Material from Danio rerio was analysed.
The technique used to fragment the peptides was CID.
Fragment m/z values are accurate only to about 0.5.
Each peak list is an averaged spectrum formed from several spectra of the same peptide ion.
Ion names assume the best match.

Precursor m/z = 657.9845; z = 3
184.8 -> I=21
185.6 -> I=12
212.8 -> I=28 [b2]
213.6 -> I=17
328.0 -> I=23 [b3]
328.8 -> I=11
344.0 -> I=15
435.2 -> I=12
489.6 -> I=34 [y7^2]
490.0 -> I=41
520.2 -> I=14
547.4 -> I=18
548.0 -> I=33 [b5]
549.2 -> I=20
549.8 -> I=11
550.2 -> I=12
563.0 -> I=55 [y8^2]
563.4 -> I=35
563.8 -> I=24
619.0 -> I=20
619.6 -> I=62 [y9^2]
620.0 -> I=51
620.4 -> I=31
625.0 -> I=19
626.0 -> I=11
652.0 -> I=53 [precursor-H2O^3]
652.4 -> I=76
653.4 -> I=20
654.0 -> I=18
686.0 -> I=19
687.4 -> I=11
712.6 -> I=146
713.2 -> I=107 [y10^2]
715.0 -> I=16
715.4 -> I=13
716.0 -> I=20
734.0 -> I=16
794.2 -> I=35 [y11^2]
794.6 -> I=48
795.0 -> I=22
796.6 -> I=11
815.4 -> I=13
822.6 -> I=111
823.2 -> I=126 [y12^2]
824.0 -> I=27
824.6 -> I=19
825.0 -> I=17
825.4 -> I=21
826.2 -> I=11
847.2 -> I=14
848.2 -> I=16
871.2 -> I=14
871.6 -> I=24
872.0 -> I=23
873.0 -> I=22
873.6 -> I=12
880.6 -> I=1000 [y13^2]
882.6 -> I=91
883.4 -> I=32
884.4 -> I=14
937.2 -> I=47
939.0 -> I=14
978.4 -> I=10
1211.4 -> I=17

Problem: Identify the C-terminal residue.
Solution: The residue is arginine (R).

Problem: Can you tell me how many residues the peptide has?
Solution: 15 residues in total.

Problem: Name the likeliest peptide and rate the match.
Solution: VLDGYWIFYEHPNYR
Assignment confidence: 99%
Close rivals: none in contention